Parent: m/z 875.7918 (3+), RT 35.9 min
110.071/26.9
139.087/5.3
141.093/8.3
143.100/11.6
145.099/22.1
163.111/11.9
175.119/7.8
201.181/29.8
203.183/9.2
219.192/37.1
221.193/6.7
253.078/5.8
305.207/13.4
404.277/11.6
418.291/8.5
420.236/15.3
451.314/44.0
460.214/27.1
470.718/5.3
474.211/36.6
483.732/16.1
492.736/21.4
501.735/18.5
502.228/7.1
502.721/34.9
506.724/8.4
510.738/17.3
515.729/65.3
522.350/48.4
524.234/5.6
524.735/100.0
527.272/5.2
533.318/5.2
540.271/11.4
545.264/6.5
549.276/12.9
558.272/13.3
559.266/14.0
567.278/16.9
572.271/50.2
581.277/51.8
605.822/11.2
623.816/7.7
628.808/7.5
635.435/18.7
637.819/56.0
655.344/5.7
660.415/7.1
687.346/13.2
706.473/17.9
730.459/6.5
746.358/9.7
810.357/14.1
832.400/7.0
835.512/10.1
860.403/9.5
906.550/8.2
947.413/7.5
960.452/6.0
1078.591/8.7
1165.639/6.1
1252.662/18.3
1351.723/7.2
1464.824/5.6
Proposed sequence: (+304.21)-DM(+15.99)GADHTILVSSGDAEAIAK(+304.21) [near certain]
Mods: an iTRAQ 8-plex tag on the N-terminus, oxidation on M2 and an iTRAQ 8-plex tag on K20; Elemental formula: C97[13C]14H185N29[15N]2O39S; Calculated monoisotopic mass: 2624.3577 Da; Precursor mass error: -1.6 ppm; Explained intensity: 59%; Cleavages seen: 16 of 19; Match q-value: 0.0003; Order not shown by the fragments: G3-D5, G13-D14
Identified fragments:
ion	m/z
imm H	110.07
b1	420.24
y1	451.31
b6++	474.21
b7-H2O++	515.73
y2	522.35
b7++	524.74
b2	567.28
b8-H2O++	572.27
b8++	581.28
b9-H2O++	628.81
y3	635.44
b9++	637.82
b10++	687.35
y4	706.47
b5-CH4SO	746.36
b5	810.36
y5	835.51
b14++	860.40
y6	906.55
b6	947.41
b16++	960.45
y8	1078.59
y9	1165.64
y10	1252.66
y11	1351.72
y12	1464.82

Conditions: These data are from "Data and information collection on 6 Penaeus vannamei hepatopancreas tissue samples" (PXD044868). Material from Penaeus vannamei was analysed. Experimental condition: material: hepatopancreas; treatment: white spot syndrome virus infection; time: 12 h post infection. Proteins were proteolysed with trypsin. Measured on Q Exactive HF.